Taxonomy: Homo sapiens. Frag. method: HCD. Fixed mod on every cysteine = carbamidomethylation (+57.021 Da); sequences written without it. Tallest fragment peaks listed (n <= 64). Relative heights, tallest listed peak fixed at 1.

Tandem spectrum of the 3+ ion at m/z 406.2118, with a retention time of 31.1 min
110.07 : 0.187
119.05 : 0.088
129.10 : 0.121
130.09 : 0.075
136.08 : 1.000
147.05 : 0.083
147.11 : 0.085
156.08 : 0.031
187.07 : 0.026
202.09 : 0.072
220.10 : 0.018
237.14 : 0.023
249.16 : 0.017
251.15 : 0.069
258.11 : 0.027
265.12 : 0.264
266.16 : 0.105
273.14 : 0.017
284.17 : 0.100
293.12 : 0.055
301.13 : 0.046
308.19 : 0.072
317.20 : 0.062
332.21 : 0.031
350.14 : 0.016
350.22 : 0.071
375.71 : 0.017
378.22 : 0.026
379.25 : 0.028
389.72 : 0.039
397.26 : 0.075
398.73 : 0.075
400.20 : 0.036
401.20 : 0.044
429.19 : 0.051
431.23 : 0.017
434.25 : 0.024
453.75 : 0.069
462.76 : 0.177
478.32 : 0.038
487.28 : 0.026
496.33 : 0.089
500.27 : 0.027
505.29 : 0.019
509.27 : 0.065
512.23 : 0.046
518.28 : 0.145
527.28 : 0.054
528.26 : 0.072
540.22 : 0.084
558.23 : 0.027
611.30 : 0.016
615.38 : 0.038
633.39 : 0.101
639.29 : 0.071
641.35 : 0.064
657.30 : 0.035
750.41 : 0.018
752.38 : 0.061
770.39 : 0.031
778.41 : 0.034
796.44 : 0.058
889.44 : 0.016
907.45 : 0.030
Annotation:
136.08 immonium Y
265.12 a2
110.07 immonium H
462.76 y8(2+)
518.28 y9-H2O(2+)
129.10 y1-H2O
266.16 y2-H2O
633.39 y5
284.17 y2
496.33 y4
147.11 y1
397.26 y3
398.73 y6(2+)
130.09 y1-NH3
350.22 int HVL
251.15 int LH
317.20 y5(2+)
293.12 b2
527.28 y9(2+)
429.19 int GAYH
301.13 int YH
478.32 y4-H2O
400.20 int YHV
379.25 y3-H2O
258.11 int EGA
187.07 int EG
487.28 int HVLH
434.25 y7(2+)
237.14 int HV
273.14 int YH-CO
350.14 b3
Sequence: YEGAYHVLHK
Confidence: 99%
Modified residues: none | Elemental formula: C57H81N15O15 | Precursor error: +8.1 ppm | Matched intensity: 69% | Cleavages seen: 9 of 9 | Precursor neutral mass: 1215.614 Da